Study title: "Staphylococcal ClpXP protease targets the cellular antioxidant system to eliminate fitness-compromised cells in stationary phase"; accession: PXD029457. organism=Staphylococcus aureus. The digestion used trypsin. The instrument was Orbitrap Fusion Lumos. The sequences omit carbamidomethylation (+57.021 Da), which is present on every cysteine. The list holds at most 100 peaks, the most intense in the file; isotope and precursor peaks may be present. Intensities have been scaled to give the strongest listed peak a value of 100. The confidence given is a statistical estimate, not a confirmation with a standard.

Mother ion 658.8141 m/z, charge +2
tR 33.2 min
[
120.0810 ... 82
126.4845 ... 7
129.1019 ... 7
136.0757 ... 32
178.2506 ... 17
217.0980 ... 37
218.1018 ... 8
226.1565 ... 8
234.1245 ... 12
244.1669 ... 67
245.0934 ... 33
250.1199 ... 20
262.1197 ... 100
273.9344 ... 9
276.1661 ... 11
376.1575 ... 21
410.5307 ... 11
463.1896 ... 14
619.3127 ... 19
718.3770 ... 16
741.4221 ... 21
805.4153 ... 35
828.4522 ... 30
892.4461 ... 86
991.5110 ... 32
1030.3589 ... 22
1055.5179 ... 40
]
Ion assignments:
244.17,y2
619.31,y5
718.38,y6
805.42,y7
892.45,y8
1055.52,y9
262.12,b2
129.10,y1-H2O
226.16,y2-H2O
741.42,y7-CH4SO
828.45,y8-CH4SO
991.51,y9-CH4SO
245.09,b2-NH3
234.12,a2
376.16,internal VM[Oxidation]E
463.19,internal SVM[Oxidation]E
120.08,imm(F)
136.08,imm(Y)
Match: FNYSSVM[Oxidation]EVPK
Certainty: 99%
Also possible: none in contention
Elemental formula: C59H89N13O19S
Calculated monoisotopic mass: 1315.6118 Da
Intensity explained: 82%
Bonds covered: 6 of 10
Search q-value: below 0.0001
Organism: Staphylococcus aureus
Measured neutral mass: 1315.614 Da
Order not fixed by the main ion series: F1-N2, M7-V9, P10-K11